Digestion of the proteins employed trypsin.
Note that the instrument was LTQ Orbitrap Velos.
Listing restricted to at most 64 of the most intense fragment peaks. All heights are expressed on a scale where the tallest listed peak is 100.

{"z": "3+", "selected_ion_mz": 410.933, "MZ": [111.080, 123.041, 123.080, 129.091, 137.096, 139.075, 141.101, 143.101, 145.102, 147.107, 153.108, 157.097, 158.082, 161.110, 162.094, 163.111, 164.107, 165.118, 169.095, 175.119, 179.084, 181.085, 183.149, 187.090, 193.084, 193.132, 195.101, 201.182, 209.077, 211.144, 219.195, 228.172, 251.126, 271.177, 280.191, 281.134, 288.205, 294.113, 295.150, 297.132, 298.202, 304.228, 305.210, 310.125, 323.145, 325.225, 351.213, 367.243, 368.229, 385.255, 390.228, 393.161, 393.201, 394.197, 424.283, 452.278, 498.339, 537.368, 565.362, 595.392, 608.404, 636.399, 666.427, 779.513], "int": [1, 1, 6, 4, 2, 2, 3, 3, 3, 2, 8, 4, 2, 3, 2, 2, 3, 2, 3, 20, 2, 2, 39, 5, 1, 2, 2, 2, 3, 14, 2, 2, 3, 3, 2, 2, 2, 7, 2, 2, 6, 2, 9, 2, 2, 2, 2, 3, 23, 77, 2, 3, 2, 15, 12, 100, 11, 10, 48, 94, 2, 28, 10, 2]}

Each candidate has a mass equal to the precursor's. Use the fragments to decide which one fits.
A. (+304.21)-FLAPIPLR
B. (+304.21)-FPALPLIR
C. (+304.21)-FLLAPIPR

A, (+304.21)-FLAPIPLR. Matched b and y ions: 12 for A, 5 for B and 7 for C.

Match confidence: 99%
Ion assignments: y1+ (175.119), y2+ (288.205), y3+ (385.255), y3++ (193.132), y4+ (498.339), y5+ (595.392), y5++ (298.202), y6+ (666.427), y7+ (779.513), b1+ (452.278), b2+ (565.362), b3+ (636.399), y2-NH3+ (271.177), y3-H2O+ (367.243), y3-NH3+ (368.229), a1+ (424.283), a2+ (537.368), a3+ (608.404), AP-CO internal (141.101), AP internal (169.095), PI-CO internal (183.149), PI internal (211.144), intact tag (305.210)